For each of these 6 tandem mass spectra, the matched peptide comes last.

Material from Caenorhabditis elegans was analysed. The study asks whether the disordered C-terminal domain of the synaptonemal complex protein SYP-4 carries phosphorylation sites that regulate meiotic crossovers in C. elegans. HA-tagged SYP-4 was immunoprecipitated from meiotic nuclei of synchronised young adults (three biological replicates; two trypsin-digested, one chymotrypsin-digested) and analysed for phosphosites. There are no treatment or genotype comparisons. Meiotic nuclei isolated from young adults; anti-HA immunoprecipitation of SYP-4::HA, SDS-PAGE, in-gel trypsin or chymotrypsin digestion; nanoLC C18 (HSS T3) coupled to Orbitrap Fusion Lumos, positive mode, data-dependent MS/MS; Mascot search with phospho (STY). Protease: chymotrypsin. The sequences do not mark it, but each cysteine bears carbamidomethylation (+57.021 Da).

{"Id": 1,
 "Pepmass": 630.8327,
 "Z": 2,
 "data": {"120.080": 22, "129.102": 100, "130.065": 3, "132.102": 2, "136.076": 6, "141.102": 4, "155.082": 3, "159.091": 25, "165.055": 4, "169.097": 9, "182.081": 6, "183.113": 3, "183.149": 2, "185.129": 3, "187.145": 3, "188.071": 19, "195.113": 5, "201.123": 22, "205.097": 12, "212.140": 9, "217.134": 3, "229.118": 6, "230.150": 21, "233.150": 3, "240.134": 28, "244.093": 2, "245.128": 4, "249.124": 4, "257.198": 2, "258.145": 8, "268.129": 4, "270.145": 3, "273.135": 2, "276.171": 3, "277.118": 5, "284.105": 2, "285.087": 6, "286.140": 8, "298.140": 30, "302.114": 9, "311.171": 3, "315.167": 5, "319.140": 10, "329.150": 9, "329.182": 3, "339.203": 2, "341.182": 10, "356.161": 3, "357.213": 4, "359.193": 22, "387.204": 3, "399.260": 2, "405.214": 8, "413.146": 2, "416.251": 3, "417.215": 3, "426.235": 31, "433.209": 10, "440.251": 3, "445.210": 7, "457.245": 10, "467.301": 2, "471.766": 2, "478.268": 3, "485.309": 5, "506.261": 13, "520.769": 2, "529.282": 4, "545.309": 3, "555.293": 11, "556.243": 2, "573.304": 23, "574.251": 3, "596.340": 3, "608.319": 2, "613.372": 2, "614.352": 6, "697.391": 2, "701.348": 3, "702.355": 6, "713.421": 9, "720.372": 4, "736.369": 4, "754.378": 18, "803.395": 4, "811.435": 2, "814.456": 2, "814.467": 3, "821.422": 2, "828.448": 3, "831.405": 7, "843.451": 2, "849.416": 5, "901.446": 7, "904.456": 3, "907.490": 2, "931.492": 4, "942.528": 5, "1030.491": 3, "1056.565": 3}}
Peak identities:
159.091	W immonium
201.123	a2+
205.097	y1+
229.118	b2+
302.114	y2-NH3+
319.140	y2+
339.203	b3-H2O+
357.213	b3+
467.301	b4-H2O+
471.766	b8++
485.309	b4+
596.340	b5-H2O+
614.352	b5+
713.421	b6+
814.467	b7+
904.456	y7+
942.528	b8+
1056.565	b9+
Leading candidate: DLKKEVTQNW
How sure: almost certain
Backbone bonds with an ion: 8 of 9; Taxon: Caenorhabditis elegans; Measured neutral mass: 1259.651 Da

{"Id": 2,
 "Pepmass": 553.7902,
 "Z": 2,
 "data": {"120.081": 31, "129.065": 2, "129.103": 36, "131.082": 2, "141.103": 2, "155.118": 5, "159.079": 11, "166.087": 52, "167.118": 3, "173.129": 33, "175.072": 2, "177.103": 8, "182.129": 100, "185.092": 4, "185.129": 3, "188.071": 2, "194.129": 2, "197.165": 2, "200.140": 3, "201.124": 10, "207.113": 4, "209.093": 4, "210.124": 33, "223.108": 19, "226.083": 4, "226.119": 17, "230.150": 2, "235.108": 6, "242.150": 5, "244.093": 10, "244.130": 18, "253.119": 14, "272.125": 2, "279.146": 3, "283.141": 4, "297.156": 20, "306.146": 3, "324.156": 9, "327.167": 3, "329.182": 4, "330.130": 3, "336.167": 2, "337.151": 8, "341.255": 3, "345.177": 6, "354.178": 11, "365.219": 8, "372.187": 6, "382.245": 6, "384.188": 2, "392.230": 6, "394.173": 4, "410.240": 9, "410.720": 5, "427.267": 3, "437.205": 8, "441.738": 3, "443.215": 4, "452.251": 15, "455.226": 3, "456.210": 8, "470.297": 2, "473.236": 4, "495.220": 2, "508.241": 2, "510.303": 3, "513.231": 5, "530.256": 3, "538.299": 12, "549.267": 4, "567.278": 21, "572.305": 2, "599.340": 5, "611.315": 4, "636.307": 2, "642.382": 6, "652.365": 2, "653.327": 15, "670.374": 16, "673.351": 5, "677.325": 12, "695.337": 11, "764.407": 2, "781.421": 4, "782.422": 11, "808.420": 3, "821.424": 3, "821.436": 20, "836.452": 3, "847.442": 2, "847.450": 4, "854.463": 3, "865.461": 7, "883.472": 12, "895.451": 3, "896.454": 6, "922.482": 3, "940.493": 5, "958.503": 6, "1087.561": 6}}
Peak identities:
120.081	F immonium
166.087	y1+
235.108	y2-H2O+
253.119	y2+
341.255	b3+
437.205	y4+
470.297	b4+
508.241	y5+
599.340	b5+
642.382	a6+
652.365	b6-H2O+
670.374	b6+
836.452	b8-H2O+
854.463	b8+
Leading candidate: KVIEEAPSSF
How sure: almost certain
Backbone bonds with an ion: 6 of 9; Taxon: Caenorhabditis elegans; Measured neutral mass: 1105.566 Da

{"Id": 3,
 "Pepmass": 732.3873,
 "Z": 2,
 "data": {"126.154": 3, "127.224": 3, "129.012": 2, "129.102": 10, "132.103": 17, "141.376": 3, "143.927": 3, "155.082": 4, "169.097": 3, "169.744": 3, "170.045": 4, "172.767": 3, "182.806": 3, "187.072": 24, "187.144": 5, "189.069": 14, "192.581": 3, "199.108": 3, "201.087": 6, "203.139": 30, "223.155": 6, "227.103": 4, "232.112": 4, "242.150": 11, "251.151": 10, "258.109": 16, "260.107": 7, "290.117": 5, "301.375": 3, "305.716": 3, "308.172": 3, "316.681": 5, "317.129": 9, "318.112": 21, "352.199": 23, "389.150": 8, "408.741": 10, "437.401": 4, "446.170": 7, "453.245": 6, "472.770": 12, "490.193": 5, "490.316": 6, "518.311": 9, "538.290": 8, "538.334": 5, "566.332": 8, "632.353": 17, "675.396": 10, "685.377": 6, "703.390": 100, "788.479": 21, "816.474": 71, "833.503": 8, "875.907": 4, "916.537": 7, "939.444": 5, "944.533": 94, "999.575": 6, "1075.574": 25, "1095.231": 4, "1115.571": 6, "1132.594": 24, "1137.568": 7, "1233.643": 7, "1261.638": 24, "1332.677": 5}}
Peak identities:
132.103	y1+
155.082	GP internal
187.072	GE internal
189.069	MG internal
201.087	EA internal
203.139	y2+
223.155	a2+
232.112	QM-CO internal
242.150	IQ internal
251.151	b2+
258.109	GEA internal
260.107	QM internal
308.172	b3+
316.681	b7++
317.129	QMG internal
318.112	MGE internal
352.199	b8++
389.150	MGEA internal
408.741	b9++
446.170	QMGE internal
472.770	b10++
490.316	a5+
518.311	b5+
538.290	b11++
632.353	b7+
675.396	a8+
685.377	b8-H2O+
703.390	b8+
788.479	a9+
816.474	b9+
916.537	a10+
944.533	b10+
1075.574	b11+
1115.571	b12-NH3+
1132.594	b12+
1233.643	a13+
1261.638	b13+
1332.677	b14+
Leading candidate: HLGPLGGAIQMGEAL
How sure: almost certain
Backbone bonds with an ion: 11 of 14; Taxon: Caenorhabditis elegans; Measured neutral mass: 1462.760 Da

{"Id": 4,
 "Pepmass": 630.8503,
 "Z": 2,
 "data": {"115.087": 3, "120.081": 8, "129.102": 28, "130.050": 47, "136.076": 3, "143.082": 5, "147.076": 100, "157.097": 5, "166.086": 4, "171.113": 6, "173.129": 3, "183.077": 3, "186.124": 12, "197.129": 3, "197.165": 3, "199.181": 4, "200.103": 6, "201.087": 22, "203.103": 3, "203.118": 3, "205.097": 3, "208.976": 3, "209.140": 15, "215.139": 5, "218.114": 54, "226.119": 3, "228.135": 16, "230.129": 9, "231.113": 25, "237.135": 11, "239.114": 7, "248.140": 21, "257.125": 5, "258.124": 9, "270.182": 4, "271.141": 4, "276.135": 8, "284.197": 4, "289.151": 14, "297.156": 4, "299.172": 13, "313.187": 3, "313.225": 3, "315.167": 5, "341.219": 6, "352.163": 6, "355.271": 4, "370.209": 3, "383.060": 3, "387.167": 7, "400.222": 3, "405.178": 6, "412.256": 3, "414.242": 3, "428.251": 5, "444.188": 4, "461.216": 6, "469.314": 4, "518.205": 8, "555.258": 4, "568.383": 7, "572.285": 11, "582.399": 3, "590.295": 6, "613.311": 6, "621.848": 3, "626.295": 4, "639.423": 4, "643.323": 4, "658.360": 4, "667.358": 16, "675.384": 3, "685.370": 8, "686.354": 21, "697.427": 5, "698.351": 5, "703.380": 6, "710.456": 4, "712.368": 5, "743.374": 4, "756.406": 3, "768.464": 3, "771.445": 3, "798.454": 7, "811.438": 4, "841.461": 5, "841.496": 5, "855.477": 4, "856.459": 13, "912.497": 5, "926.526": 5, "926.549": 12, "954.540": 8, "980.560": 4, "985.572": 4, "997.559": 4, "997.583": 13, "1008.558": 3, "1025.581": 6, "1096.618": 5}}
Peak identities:
115.087	AA-CO internal
120.081	F immonium
129.102	GV-CO internal
130.050	y1-NH3+
143.082	AA internal
147.076	y1+
157.097	GV internal
171.113	IG internal
186.124	GK internal
200.103	y2-H2O+
201.087	y2-NH3+
218.114	y2+
228.135	GVA internal
248.140	a2+
258.124	b2-H2O+
270.182	IGV internal
271.141	y3-H2O+
276.135	b2+
284.197	LIG internal
289.151	y3+
297.156	EGK-H2O internal
299.172	GVAA internal
315.167	EGK internal
341.219	IGVA internal
355.271	KLI internal
370.209	y4-H2O+
387.167	b3-H2O+
400.222	b7-NH3++
405.178	b3+
428.251	EGKL internal
444.188	b4-H2O+
572.285	b5-H2O+
590.295	b5+
621.848	precursor-H2O++
675.384	a6+
685.370	b6-H2O+
686.354	b6-NH3+
703.380	b6+
798.454	b7-H2O+
855.477	b8-H2O+
856.459	b8-NH3+
954.540	b9-H2O+
985.572	y10+
1025.581	b10-H2O+
1096.618	b11-H2O+
Leading candidate: QFEGKLIGVAAQ
How sure: almost certain
Backbone bonds with an ion: 7 of 11; Taxon: Caenorhabditis elegans; Measured neutral mass: 1259.686 Da

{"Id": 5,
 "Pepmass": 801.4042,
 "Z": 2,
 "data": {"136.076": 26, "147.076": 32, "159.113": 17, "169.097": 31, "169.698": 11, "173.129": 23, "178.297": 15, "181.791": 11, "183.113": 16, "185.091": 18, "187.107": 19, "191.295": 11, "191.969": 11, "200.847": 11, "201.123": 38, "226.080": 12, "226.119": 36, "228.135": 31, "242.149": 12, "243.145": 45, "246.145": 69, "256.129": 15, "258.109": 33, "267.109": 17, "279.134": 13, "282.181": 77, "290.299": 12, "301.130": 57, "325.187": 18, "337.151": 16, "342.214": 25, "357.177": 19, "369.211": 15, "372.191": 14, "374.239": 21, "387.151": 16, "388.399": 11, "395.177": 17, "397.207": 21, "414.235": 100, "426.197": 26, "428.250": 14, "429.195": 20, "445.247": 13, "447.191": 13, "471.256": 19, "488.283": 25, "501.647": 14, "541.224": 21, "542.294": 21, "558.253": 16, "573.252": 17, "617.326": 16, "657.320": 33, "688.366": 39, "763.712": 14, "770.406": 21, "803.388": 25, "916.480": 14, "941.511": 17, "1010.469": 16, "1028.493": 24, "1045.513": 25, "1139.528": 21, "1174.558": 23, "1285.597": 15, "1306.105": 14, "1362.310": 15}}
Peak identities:
147.076	y1+
173.129	a2+
183.113	b2-H2O+
201.123	b2+
228.135	y2-H2O+
246.145	y2+
282.181	b3-H2O+
342.214	NKV internal
357.177	VQE internal
372.191	ENK internal
374.239	y3+
387.151	QEE internal
428.250	b4+
429.195	EIDA internal
471.256	y4-NH3+
488.283	y4+
617.326	y5+
688.366	y6+
803.388	y7+
916.480	y8+
1028.493	y9-NH3+
1045.513	y9+
1174.558	y10+
1285.597	y11-NH3+
Leading candidate: LSVQEEIDAENKVQ
How sure: almost certain
Backbone bonds with an ion: 11 of 13; Taxon: Caenorhabditis elegans; Measured neutral mass: 1600.794 Da

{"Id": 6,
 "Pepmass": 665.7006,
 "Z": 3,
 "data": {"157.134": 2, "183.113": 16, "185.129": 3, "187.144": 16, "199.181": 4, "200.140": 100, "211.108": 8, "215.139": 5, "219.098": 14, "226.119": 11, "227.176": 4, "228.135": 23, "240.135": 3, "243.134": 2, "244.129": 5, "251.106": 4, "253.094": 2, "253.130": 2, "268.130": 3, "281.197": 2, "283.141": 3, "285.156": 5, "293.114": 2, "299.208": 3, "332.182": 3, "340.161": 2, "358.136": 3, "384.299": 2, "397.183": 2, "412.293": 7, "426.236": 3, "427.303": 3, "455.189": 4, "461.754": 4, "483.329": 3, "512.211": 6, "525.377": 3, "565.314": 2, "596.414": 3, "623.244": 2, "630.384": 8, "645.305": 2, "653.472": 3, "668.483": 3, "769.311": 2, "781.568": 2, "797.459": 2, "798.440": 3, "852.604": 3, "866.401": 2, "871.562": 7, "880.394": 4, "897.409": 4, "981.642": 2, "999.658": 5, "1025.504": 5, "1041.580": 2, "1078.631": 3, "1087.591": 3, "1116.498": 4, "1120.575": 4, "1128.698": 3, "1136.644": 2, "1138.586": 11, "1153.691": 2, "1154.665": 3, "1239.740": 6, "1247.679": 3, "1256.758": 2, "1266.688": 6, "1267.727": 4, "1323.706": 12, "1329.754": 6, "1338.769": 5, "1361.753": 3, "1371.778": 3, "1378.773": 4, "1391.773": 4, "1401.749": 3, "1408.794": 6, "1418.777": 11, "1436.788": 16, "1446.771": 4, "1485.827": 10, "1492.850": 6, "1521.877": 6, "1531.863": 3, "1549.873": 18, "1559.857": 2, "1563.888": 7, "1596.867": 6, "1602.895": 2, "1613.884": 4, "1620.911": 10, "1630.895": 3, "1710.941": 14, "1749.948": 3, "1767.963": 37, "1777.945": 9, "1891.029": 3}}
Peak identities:
157.134	IA-CO internal
185.129	IA internal
199.181	II-CO internal
200.140	a2+
211.108	b2-NH3+
219.098	y2+
226.119	PQ internal
227.176	II internal
228.135	b2+
268.130	b3-NH3+
283.141	GPQ internal
285.156	b3+
299.208	KIG internal
332.182	y3+
340.161	PQN internal
358.136	QND internal
397.183	GPQN internal
412.293	IGKI internal
427.303	KKIG internal
455.189	PQND internal
630.384	y6+
798.440	y14-H2O++
871.562	y8+
981.642	y9-H2O+
999.658	y9+
1128.698	y10+
1239.740	y11-NH3+
1256.758	y11+
1371.778	y12+
1485.827	y13+
1596.867	y14-NH3+
1613.884	y14+
1710.941	y15+
1749.948	y16-H2O+
1767.963	y16+
Leading candidate: NIGPQNDQEKKIGKIIAE
How sure: highly likely
Backbone bonds with an ion: 12 of 17; Measured neutral mass: 1994.080 Da